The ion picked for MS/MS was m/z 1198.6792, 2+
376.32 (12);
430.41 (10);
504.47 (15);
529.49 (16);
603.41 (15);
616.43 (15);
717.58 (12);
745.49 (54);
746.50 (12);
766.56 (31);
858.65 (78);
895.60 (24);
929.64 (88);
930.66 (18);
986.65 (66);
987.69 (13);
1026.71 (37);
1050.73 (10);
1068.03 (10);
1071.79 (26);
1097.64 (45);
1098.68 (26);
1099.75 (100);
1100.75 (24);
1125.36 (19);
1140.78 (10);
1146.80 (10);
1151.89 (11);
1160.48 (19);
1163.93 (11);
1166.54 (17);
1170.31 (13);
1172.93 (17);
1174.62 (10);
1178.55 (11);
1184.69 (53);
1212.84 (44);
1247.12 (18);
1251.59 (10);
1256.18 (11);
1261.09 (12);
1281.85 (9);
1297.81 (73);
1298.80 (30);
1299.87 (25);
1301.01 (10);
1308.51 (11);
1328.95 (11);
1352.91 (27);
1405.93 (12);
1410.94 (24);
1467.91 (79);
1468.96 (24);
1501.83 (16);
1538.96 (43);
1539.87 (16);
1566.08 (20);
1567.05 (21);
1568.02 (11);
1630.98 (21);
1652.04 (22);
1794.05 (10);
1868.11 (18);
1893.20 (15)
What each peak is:
376.32: y1 +K[TMT6plex]
504.47: y2 +Q
603.41: y3 +V
766.56: y4 +Y
895.60: y5 +E
1026.71: y6 +M
1097.64: y7 +A
1184.69: y8 +S
1297.81: y9 +L
1410.94: y10 +L
1467.91: y11 +G
1538.96: y12 +A
1652.04: y13 +L
1868.11: y15 +SE
430.41: b2 +[TMT6plex]-SI
529.49: b3 +V
616.43: b4 +S
745.49: b5 +E
858.65: b6 +L
929.64: b7 +A
986.65: b8 +G
1099.75: b9 +L
1212.84: b10 +L
1299.87: b11 +S
1501.83: b13 +AM
1630.98: b14 +E
1794.05: b15 +Y
1893.20: b16 +V
1281.85: b11-H2O
1352.91: b12-H2O
717.58: a5
1071.79: a9
746.50: b5+i
930.66: b7+i
987.69: b8+i
1098.68: y7+i
1100.75: b9+i
1298.80: y9+i
1301.01: b11+i
1468.96: y11+i
1539.87: y12+i
Top candidate: [TMT6plex]-SIVSELAGLLSAMEYVQK[TMT6plex]
Chance of being right: 0.99
Could also be: n/a
Precursor mass error: +0.0 ppm | Bond coverage: 16 of 17 | Source protein: Signal transducer and activator of transcription 3 (STAT3, P40763) | Neutral mass: 2395.344 Da | Residues whose order the peaks leave open: S1-I2

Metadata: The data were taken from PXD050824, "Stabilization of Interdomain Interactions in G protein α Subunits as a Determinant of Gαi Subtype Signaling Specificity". The biological source of the sample is Homo sapiens. Protein cleavage by trypsin. The measurements used Orbitrap Fusion as the mass spectrometer and CID for fragmentation. Fragment tolerance: 0.5 m/z.